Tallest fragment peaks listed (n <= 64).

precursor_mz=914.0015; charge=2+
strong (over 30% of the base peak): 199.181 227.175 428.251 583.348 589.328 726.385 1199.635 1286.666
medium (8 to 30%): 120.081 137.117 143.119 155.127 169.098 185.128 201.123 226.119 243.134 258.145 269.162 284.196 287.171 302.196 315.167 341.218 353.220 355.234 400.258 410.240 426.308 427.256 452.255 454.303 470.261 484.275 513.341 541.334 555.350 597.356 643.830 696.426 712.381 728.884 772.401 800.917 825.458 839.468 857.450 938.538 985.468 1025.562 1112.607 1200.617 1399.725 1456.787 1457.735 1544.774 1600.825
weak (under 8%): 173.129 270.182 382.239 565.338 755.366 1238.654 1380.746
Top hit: ILGSGISSSSVLHGMVFK(+8) (very strong, 99%)
Formula: C75[13C]6H135N19[15N]2O24S
Monoisotopic mass: 1825.9852 Da
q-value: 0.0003
Protein match: T-complex protein 1 subunit theta (CCT8, P50990)
Residues: 207-224
Precursor neutral mass: 1825.988 Da
What each peak is: y1 155.127, y2 302.196, y5 589.328, y6 726.385, y7 839.468, y8 938.538, y9 1025.562, y10 1112.607, y11 1199.635, y12 1286.666, y12++ 643.830, y14 1456.787, y14++ 728.884, y15++ 772.401, y16 1600.825, y16++ 800.917, y17++ 857.450, b2 227.175, b3 284.196, b5 428.251, b6 541.334, y1-H2O 137.117, b4-H2O 353.220, b5-H2O 410.240, a2 199.181, a5 400.258, a6 513.341, internal IS-CO 173.129, internal IS 201.123, internal LGS 258.145, internal LGSG 315.167, immonium F 120.081

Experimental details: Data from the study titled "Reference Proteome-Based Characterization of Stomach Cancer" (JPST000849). The sample was taken from Homo sapiens. Conditions of this sample: strain: SNU-1; material: cells; health: stomach cancer; fraction: fraction 7. Proteins were cut into peptides with trypsin. Data were collected with HCD fragmentation on Q Exactive.